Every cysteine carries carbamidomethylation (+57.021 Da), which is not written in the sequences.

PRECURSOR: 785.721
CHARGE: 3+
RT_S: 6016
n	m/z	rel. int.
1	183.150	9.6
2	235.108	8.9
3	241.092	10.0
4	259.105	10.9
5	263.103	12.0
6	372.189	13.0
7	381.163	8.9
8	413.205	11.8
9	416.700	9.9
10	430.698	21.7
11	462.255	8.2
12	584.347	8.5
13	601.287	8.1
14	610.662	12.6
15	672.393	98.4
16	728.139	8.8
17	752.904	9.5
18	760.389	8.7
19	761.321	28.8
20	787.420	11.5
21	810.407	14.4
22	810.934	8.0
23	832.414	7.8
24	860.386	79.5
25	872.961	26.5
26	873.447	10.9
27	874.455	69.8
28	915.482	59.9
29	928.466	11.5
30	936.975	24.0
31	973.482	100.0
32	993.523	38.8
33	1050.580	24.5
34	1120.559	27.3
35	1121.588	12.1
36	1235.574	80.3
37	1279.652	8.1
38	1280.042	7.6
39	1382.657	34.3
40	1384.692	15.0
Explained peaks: {"y4": 462.26, "y6 +PL": 672.39, "y7 +D": 787.42, "y8 +S": 874.46, "b4": 601.29, "b5 +C": 761.32, "b5^2": 381.16, "b6 +V": 860.39, "b6^2": 430.70, "b7 +L": 973.48, "b8 +F": 1120.56, "b9 +D": 1235.57, "b10 +F": 1382.66, "int(FD-CO)": 235.11, "int(FD)": 263.10, "int(SDPL)": 413.21}
Best candidate: [+43.0058]-LRQCCVLFDFVSDPLSDLK [0.99]
Mods: carbamylation on the N-terminus
Chemical formula: C103H163N27O32S2
Monoisotopic mass: 2354.1399 Da
Share of listed intensity explained: 62%
Cleavages seen: 11 of 18
Order not fixed by the main ion series: L1-C4, P14-L15, S16-K19

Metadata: Sample organism: Homo sapiens. Recorded for this sample: strain: U2OS; treatment: hydroxyurea; time: 2 h; extract: His10-SUMO-2 conjugate purification (denaturing). The peptides come from proteins digested with trypsin. Fragmentation | HCD.